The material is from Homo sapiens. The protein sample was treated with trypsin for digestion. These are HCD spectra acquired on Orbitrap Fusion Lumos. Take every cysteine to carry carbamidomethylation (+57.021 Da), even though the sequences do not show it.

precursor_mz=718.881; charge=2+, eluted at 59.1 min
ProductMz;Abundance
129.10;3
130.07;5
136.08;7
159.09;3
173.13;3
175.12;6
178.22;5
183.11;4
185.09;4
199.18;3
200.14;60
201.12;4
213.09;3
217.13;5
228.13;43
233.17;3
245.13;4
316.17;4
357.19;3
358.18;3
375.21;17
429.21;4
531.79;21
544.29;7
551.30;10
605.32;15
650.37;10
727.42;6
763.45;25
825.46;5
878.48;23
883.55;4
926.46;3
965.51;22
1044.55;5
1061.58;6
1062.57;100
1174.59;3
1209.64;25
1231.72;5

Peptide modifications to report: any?
Yes, the peptide is modified: deamidation on N6.

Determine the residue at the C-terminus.
Arginine, i.e. R.

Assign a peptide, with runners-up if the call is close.
NIFPSN(+0.98)LVSAAFR (confidence 99%)

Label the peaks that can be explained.
| m/z | ion |
|---|---|
| 1062.57 | y10 |
| 200.14 | a2 |
| 228.13 | b2 |
| 763.45 | y7 |
| 1209.64 | y11 |
| 878.48 | y8 |
| 965.51 | y9 |
| 531.79 | y10++ |
| 375.21 | b3 |
| 605.32 | y11++ |
| 650.37 | y6 |
| 551.30 | y5 |
| 175.12 | y1 |
| 217.13 | internal-FP-CO |
| 185.09 | internal-PS |
| 245.13 | internal-FP |
| 358.18 | b3-NH3 |
| 357.19 | b3-H2O |